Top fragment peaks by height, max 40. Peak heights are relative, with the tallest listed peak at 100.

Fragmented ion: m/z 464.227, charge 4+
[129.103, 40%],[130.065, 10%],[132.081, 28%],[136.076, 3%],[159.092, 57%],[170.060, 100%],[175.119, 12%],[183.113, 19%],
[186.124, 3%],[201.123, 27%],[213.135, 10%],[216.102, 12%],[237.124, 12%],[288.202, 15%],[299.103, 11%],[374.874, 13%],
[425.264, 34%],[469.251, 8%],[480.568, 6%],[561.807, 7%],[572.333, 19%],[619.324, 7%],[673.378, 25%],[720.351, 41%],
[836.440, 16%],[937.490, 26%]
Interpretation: WEVSDDGKTYTFHLR, very strong
Mods: none
Cleavages seen: 10 of 14
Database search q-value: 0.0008
Protein: Dipeptide ABC transporter-periplasmic binding protein (dppA-III, Q88PG5)
Organism: Pseudomonas putida
Neutral mass: 1852.879 Da
Order not fixed by the main ion series: W1-V3, S4-D5, G7-K8
Peak identities:
[129.103, 40%] n/a,[130.065, 10%] n/a,[132.081, 28%] n/a,[136.076, 3%] imm Y,[159.092, 57%] imm W,[170.060, 100%] n/a,[175.119, 12%] y(1),[183.113, 19%] n/a,
[186.124, 3%] GK internal,[201.123, 27%] n/a,[213.135, 10%] y(3)^2+,[216.102, 12%] n/a,[237.124, 12%] n/a,[288.202, 15%] y(2),[299.103, 11%] n/a,[374.874, 13%] y(9)^3+,
[425.264, 34%] y(3),[469.251, 8%] y(7)^2+,[480.568, 6%] y(12)^3+,[561.807, 7%] y(9)^2+,[572.333, 19%] y(4),[619.324, 7%] y(10)^2+,[673.378, 25%] y(5),[720.351, 41%] y(12)^2+,
[836.440, 16%] y(6),[937.490, 26%] y(7)

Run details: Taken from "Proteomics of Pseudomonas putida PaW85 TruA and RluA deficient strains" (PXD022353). The material is from Pseudomonas putida KT2440. Conditions of this sample: strain: PaW85 (KT2440 isogenic); material: whole cells; genotype: rluA deletion; medium: M9 glucose + casamino acids; time: mid-log phase. The sample was digested using trypsin. MS/MS acquired on LTQ Orbitrap XL.